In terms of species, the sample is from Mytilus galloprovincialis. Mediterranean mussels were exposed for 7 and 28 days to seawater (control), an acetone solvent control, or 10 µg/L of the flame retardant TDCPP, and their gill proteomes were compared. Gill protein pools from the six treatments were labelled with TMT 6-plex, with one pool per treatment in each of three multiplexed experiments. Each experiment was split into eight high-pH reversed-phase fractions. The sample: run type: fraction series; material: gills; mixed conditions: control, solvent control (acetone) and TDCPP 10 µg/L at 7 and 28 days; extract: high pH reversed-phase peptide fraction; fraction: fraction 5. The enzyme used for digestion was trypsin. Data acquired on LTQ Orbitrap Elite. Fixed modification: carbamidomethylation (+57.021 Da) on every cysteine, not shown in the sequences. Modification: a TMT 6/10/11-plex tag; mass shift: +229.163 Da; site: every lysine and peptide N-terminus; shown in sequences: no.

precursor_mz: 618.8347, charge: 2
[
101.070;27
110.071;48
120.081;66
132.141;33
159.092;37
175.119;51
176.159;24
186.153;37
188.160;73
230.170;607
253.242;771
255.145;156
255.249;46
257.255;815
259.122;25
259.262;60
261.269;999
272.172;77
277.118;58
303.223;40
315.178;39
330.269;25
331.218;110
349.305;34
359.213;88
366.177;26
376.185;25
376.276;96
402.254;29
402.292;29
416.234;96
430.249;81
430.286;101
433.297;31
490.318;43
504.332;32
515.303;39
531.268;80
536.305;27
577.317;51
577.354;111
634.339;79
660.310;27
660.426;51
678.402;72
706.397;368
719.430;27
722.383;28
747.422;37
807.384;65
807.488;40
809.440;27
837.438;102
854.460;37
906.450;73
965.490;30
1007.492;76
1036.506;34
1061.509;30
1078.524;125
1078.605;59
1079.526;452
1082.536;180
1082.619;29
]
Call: TVFEMQPR (confidence 0.99)
Intensity explained: 31% | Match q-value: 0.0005 | Measured neutral mass: 1235.655 Da
Fragment assignments: 101.070: Q immonium; 120.081: F immonium; 175.119: y1; 230.170: tag ion; 255.145: y2-NH3; 272.172: y2; 303.223: a1; 331.218: b1; 376.185: internal-VFE; 402.292: a2; 430.286: b2; 531.268: y4; 577.354: b3; 660.310: y5; 678.402: a4; 706.397: b4; 807.384: y6; 809.440: a5; 837.438: b5; 906.450: y7; 965.490: b6